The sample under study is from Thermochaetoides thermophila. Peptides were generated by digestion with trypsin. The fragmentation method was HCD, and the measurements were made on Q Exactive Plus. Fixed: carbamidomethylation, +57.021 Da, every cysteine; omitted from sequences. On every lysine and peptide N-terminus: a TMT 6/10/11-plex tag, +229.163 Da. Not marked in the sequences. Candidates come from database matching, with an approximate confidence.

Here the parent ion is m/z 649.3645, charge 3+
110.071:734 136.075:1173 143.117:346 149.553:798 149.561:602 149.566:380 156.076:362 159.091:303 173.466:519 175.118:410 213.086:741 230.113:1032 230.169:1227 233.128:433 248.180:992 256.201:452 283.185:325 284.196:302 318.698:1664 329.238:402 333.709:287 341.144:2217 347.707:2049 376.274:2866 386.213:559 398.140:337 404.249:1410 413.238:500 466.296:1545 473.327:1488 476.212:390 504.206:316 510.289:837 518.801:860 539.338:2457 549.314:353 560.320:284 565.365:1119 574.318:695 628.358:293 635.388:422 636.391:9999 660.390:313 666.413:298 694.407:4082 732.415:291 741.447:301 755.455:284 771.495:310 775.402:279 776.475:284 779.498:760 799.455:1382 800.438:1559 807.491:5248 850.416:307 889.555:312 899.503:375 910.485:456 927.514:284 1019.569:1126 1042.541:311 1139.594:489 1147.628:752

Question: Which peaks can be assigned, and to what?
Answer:
376.274  y(1)+ +K
539.338  y(2)+ +Y
636.391  y(3)+ +P
318.698  y(3)++
799.455  y(4)+ +Y
927.514  y(5)+ +Q
1042.541  y(6)+ +D
1139.594  y(7)+ +P
329.238  b(1)+ +V
466.296  b(2)+ +H
565.365  b(3)+ +V
283.185  b(3)++
694.407  b(4)+ +E
347.707  b(4)++
807.491  b(5)+ +L
404.249  b(5)++
1019.569  b(7)+ +PD
510.289  b(7)++
1147.628  b(8)+ +Q
574.318  b(8)++
910.485  y(5)-NH3+
666.413  a(4)+
779.498  a(5)+
213.086  int(PD)
341.144  int(PDQ)
504.206  int(PDQY)
110.071  imm(H)
136.075  imm(Y)
230.169  intact tag

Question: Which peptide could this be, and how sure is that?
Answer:
1) VHVELPDQYPYK [99%]

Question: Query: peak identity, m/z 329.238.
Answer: m/z 329.238: b(1)+, the first residue (V), charge 1+.

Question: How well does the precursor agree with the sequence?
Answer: Since the calculated m/z is 649.3644, the error works out to +0.1 ppm.

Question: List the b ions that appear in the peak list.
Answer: b1, b2, b3, b4, b5, b7 and b8.